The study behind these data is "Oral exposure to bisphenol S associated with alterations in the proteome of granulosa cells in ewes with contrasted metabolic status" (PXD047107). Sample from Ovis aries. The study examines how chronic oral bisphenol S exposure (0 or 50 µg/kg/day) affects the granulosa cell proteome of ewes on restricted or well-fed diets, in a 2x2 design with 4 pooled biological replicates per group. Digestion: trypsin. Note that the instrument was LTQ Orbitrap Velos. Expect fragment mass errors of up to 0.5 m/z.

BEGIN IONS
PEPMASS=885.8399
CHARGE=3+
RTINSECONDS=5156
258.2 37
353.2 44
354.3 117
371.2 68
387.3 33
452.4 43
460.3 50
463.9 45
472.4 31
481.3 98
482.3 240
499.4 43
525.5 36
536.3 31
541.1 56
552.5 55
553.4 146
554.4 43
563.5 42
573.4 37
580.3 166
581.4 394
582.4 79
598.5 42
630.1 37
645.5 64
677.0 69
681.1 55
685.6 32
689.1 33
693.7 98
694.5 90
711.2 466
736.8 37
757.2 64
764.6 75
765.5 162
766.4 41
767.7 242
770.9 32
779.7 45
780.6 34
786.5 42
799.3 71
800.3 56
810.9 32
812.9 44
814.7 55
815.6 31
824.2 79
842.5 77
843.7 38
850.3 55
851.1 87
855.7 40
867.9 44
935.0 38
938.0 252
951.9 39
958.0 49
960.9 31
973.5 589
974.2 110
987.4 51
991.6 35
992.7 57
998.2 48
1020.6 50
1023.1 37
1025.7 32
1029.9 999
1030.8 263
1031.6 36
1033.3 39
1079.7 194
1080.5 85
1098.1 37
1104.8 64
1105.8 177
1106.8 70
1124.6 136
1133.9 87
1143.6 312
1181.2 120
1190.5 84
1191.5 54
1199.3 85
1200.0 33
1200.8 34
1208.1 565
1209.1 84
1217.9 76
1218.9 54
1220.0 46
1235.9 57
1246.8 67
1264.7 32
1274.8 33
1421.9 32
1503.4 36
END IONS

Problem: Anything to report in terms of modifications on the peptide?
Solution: No, nothing to report.

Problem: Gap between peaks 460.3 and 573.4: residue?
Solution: The interval measures 113.1 and matches leucine or isoleucine (L/I), residue mass 113.1.

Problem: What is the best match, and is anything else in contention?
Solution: QLEQVIAINLLPSRDTQYLSLIK
Probability: 99%

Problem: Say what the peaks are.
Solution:
353.2 → b3-H2O
354.3 → b3-NH3
371.2 → b3
460.3 → y4
481.3 → b4-H2O
482.3 → b4-NH3
499.4 → b4
573.4 → y5
580.3 → b5-H2O
581.4 → b5-NH3
582.4 → b5-NH3 isotope
711.2 → y12 2+ or b6
765.5 → b7-NH3
766.4 → b7-NH3 isotope
767.7 → y13 2+
824.2 → y14 2+
938.0 → y16 2+
973.5 → y17 2+
991.6 → b9-H2O
1029.9 → y18 2+
1105.8 → b10-NH3
1106.8 → b10-NH3 isotope
1143.6 → y20 2+
1208.1 → y21 2+
1235.9 → b11

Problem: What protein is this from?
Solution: Fibrinogen alpha chain (JEQ12_007053, A0A835ZZ97), residues 232 to 254 (not unique: other genes encoding it, 1).

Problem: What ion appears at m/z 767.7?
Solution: That's y13 2+ at m/z 767.7, in other words the last 13 residues (LPSRDTQYLSLIK), charge 2+.

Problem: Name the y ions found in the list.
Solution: y4, y5, y13, y14, y16, y17, y18, y20 and y21.

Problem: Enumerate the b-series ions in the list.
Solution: b3, b4 and b11.